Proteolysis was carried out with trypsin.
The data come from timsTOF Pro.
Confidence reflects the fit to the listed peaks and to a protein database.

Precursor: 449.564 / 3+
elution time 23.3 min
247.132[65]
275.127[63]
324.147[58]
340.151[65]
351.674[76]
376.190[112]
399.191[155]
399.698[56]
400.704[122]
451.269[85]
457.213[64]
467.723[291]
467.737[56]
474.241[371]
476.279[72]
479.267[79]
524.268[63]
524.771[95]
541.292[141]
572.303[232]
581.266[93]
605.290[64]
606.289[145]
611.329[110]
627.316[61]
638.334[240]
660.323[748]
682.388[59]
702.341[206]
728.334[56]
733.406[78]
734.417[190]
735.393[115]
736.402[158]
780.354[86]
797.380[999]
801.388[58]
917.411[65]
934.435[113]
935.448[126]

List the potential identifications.
ADIIHHWNANR
Estimated probability: 99%

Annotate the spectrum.
internal-HH-CO 247.132 | internal-HH 275.127 | internal-HW 324.147 | y(6)++ 399.191 | y(4)-NH3 457.213 | y(7)++ 467.723 | y(4) 474.241 | y(8)++ 524.268 | y(9)-NH3++ 572.303 | y(5) 660.323 | y(6)-NH3 780.354 | y(6) 797.380 | y(7)-NH3 917.411 | y(7) 934.435

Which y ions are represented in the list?
y4, y5, y6, y7 and y8.

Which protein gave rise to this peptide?
Afadin (AFDN, P55196), residues 14 to 24.